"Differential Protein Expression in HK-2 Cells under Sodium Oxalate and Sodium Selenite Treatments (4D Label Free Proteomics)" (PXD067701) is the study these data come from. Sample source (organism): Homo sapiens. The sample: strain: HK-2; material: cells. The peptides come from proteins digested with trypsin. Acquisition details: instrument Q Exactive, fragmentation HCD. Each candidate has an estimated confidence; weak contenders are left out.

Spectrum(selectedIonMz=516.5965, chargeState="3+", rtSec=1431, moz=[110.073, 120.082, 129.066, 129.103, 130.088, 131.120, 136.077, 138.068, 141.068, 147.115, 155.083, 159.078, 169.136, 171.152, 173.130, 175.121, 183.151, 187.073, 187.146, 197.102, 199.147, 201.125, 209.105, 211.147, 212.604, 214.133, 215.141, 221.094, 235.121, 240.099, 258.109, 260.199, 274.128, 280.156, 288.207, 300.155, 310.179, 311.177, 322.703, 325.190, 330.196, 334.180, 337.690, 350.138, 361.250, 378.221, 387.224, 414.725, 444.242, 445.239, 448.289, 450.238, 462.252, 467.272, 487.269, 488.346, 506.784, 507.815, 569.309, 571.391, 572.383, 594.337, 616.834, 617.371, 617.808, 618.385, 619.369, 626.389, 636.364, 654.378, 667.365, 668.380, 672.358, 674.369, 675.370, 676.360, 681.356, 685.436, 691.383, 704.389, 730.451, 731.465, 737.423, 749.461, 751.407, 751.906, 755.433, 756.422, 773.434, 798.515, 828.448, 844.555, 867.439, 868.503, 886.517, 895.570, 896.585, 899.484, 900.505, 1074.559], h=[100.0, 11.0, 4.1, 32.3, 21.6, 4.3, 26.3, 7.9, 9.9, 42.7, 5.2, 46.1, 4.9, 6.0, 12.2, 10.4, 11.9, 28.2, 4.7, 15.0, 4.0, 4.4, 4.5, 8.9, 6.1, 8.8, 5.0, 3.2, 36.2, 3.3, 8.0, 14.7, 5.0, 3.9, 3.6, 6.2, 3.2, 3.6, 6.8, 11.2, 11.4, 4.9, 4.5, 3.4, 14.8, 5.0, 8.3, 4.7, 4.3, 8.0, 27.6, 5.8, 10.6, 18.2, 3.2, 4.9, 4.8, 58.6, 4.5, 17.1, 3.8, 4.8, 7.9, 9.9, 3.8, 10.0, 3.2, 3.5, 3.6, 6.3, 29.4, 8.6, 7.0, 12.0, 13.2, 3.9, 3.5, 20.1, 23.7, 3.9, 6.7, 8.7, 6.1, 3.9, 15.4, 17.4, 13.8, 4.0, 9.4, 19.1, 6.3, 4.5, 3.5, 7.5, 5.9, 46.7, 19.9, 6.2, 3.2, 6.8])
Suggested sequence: DAEGYLAHPVNAYK
How sure: 0.99
PTMs: none
Error: +16.8 ppm
Cleavages seen: 9 of 13
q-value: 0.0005
Protein: Prolyl 4-hydroxylase subunit alpha-2 (P4HA2, O15460)
Organism: Homo sapiens
Stretches of unproven order: D1-A2, G4-Y5, V10-A12
Annotated peaks:
| m/z | ion |
|---|---|
| 110.073 | immonium H |
| 129.103 | y1-H2O |
| 130.088 | y1-NH3 |
| 136.077 | immonium Y |
| 147.115 | y1 |
| 159.078 | a2 |
| 187.073 | b2 |
| 240.099 | AEG-H2O internal |
| 258.109 | AEG internal |
| 310.179 | y2 |
| 311.177 | PVN internal |
| 334.180 | GYL internal |
| 350.138 | EGY internal |
| 414.725 | y7(2+) |
| 450.238 | y8(2+) |
| 506.784 | y9(2+) |
| 594.337 | y5 |
| 616.834 | y11(2+) |
| 672.358 | y12-H2O(2+) |
| 674.369 | y6-NH3 |
| 681.356 | y12(2+) |
| 691.383 | y6 |
| 828.448 | y7 |
| 899.484 | y8 |